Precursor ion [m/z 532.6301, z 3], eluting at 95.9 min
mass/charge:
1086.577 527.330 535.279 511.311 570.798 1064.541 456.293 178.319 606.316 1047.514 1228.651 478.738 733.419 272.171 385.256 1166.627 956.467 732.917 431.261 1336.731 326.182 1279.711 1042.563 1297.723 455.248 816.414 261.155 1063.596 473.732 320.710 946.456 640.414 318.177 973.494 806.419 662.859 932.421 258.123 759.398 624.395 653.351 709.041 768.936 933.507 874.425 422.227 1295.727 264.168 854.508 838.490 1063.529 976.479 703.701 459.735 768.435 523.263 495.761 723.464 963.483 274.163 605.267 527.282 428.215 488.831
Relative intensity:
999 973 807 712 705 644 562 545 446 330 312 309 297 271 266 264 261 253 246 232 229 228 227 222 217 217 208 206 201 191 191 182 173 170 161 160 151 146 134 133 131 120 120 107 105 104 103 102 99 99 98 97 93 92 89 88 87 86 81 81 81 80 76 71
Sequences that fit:
  DKGLQAEDVIAALPR | confident, 99%
Calculated monoisotopic mass: 1594.8679 Da | Mass error: +0.4 ppm | Matched intensity: 65% | Cleavages seen: 11 of 14 | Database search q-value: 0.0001 | Measured neutral mass: 1594.868 Da | Residues the ladder does not order: Q5-E7, P14-R15
Explained peaks:
- 261.155: c2
- 264.168: y5 2+
- 272.171: y2
- 318.177: c3
- 320.710: y6 2+
- 385.256: y3
- 431.261: c4
- 456.293: y4
- 478.738: b9 2+
- 511.311: z5
- 527.330: y5
- 535.279: b10 2+
- 570.798: b11 2+
- 606.316: b12 2+
- 624.395: z6
- 640.414: y6
- 662.859: b13 2+
- 723.464: z7
- 732.917: z14 2+
- 733.419: z14 2+ isotope
- 759.398: c7
- 838.490: z8
- 854.508: y8
- 874.425: c8
- 956.467: b9
- 973.494: c9
- 1086.577: c10
- 1166.627: z11
- 1228.651: c12
- 1279.711: z12
- 1295.727: y12
- 1336.731: z13

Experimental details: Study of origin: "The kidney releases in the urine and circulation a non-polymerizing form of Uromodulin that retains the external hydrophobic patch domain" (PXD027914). The digest was prepared with trypsin. Fragmentation was done with EThcD.